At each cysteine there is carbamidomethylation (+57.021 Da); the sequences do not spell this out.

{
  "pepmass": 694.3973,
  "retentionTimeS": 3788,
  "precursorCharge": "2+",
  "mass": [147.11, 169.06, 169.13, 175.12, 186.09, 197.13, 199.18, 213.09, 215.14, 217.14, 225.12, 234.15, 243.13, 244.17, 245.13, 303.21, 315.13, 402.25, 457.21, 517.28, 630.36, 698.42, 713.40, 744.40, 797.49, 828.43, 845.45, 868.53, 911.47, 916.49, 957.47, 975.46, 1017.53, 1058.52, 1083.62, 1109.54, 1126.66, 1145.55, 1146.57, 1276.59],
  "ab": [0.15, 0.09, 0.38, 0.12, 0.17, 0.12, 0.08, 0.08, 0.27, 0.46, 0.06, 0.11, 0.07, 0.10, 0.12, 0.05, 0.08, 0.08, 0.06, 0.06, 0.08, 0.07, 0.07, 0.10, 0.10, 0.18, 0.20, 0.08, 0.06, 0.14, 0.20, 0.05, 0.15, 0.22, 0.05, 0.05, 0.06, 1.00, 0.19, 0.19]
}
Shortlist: {"LRIDSIVATNASK": 0.90}
Chemical formula: C59H106N18O20 | Precursor error: -2.2 ppm | Matched intensity: 10% | Cleavages seen: 6 of 12 | Protein: transketolase (692848, Q2F645) | Order taken from the database: L1-I6, T9-N10
Identified fragments: 147.11 y1; 234.15 y2; 698.42 b6; 797.49 b7; 868.53 b8; 1083.62 b10

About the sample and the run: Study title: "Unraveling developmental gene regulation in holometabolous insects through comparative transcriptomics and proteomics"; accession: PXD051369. Sampled organism(s): Bombyx mori. The sample: material: whole animal; time: pupa, day 3 post-pupation; stage: pupa. Protease for the digest: trypsin. Instrument: Orbitrap Exploris 480, HCD.